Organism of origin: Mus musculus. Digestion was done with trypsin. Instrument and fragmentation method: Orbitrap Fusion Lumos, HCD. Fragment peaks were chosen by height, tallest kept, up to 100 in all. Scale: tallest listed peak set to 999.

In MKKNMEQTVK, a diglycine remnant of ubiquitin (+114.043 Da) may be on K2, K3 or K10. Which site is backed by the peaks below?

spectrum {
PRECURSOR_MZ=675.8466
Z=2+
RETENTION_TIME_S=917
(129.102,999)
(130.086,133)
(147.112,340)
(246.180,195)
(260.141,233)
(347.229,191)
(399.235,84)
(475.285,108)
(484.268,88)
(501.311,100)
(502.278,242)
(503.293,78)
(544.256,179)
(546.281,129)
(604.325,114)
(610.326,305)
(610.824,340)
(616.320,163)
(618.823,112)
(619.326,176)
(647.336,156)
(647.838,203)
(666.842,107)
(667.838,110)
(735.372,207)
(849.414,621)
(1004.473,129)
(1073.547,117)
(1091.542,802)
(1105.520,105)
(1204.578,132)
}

The peptide is MKK(+114.04)NMEQTVK, with the modification on K3. Agreement with b2 at 260.141, y8^2 at 546.281 and y8 at 1091.542 is found for K3 but not for K2. The fragment evidence, y1 at 147.112, y2 at 246.180 and y6 at 735.372, agrees with K3 but not with K10.

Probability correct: 99%
Interpreted peaks: 129.102: y1-18; 130.086: y1-17; 147.112: y1; 246.180: y2; 260.141: b2; 347.229: y3; 475.285: y4; 484.268: b3-18; 502.278: b3; 544.256: b8-18^2; 546.281: y8^2; 604.325: y5; 610.326: y9^2; 610.824: y9^2+i; 616.320: b4; 666.842: prec-18^2; 735.372: y6; 849.414: y7; 1004.473: b7; 1073.547: y8-18; 1091.542: y8; 1105.520: b8; 1204.578: b9